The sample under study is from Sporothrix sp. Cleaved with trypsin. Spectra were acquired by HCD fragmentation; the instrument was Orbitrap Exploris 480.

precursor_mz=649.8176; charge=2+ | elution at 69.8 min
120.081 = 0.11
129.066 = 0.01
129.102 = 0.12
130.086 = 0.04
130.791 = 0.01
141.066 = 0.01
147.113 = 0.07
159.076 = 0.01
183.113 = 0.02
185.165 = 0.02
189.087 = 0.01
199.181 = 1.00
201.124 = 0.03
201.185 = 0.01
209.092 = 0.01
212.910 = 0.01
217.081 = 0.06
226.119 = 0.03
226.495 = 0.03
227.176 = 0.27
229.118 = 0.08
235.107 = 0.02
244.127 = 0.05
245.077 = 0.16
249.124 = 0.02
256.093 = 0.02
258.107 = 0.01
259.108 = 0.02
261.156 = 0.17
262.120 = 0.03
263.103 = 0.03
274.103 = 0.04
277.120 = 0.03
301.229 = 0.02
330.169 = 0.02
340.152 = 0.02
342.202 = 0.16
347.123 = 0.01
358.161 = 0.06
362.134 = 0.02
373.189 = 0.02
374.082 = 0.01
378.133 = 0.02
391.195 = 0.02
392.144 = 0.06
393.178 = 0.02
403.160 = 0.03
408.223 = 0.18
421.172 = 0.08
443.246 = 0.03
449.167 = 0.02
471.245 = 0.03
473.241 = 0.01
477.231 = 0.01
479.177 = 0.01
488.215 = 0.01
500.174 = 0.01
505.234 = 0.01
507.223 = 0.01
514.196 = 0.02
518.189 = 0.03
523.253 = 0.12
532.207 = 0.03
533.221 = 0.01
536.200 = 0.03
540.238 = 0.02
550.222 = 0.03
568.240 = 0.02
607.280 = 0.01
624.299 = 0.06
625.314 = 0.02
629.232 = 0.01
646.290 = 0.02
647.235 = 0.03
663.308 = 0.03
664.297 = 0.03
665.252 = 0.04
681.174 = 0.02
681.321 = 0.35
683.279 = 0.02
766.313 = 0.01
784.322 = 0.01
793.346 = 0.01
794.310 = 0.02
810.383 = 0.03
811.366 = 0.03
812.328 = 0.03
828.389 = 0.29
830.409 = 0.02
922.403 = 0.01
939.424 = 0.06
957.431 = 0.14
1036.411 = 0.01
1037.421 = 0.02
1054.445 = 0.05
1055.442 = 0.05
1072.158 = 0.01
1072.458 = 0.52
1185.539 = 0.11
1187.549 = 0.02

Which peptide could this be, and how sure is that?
{"LLDEFGTDFNK": 0.99}

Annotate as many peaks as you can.
147.113: y1
261.156: y2
408.223: y3
523.253: y4
624.299: y5
681.321: y6
828.389: y7
957.431: y8
1072.458: y9
1185.539: y10
227.176: b2
342.202: b3
471.245: b4
129.102: y1-18
130.086: y1-17
244.127: y2-17
391.195: y3-17
663.308: y6-18
664.297: y6-17
810.383: y7-18
811.366: y7-17
939.424: y8-18
1054.445: y9-18
199.181: a2
141.066: int. GT-18
159.076: int. GT
189.087: int. TD-28
201.124: int. LD-28
217.081: int. TD
229.118: int. LD
235.107: int. DF-28
245.077: int. DE
249.124: int. EF-28
256.093: int. GTD-18
259.108: int. EF-18
262.120: int. FN
263.103: int. DF
274.103: int. GTD
277.120: int. EF
340.152: int. LDE-18
358.161: int. LDE
392.144: int. DEF
421.172: int. FGTD
449.167: int. DEFG
120.081: Imm-F
1055.442: y9-18+i